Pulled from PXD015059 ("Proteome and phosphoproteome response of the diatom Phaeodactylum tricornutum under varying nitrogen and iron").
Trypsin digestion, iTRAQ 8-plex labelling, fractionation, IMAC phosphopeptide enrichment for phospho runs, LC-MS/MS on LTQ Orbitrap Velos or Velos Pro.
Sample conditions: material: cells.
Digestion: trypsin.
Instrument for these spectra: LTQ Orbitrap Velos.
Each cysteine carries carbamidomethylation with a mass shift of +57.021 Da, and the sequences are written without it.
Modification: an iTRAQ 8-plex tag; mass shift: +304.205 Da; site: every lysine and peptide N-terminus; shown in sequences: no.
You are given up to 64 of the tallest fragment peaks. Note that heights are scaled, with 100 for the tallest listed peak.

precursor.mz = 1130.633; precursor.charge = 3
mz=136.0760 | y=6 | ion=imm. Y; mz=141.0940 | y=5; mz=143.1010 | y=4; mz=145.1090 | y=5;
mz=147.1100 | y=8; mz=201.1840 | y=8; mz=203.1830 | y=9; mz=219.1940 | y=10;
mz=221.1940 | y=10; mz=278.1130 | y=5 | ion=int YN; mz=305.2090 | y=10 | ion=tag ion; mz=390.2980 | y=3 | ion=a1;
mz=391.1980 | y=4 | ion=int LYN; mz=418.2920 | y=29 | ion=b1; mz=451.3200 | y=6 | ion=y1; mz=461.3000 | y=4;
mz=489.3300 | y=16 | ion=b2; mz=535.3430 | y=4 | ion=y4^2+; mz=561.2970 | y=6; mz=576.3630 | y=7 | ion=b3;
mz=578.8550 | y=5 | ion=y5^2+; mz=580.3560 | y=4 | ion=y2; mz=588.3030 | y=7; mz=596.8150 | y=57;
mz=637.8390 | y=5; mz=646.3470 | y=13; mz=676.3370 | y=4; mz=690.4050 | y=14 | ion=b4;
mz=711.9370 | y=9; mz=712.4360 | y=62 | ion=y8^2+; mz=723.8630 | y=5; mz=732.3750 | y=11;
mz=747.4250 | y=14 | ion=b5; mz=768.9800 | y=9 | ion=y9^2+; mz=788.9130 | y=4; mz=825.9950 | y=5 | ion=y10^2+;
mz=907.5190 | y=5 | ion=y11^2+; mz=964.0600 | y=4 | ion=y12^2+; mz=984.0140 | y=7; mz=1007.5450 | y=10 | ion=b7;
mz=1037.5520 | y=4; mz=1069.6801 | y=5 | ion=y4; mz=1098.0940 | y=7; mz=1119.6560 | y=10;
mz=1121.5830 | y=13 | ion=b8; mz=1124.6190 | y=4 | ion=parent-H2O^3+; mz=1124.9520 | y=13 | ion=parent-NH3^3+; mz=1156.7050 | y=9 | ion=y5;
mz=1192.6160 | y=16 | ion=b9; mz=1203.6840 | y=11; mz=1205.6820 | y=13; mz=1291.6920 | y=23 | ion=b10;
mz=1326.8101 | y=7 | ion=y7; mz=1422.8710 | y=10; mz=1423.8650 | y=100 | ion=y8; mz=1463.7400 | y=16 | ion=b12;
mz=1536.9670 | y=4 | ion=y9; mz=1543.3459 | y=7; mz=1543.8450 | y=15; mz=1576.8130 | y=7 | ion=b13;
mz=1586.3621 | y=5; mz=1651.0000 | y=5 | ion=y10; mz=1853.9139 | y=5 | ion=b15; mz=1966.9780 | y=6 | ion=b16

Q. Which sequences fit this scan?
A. IASNGPYNAVGDLYNIPGLSGKEK
Confidence: near certain, 99%

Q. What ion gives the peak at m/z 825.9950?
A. The peak at m/z 825.9950 belongs to y10^2+, i.e. the last 10 residues (NIPGLSGKEK), charge 2+.

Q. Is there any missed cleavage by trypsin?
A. Total missed: 1 (after K22).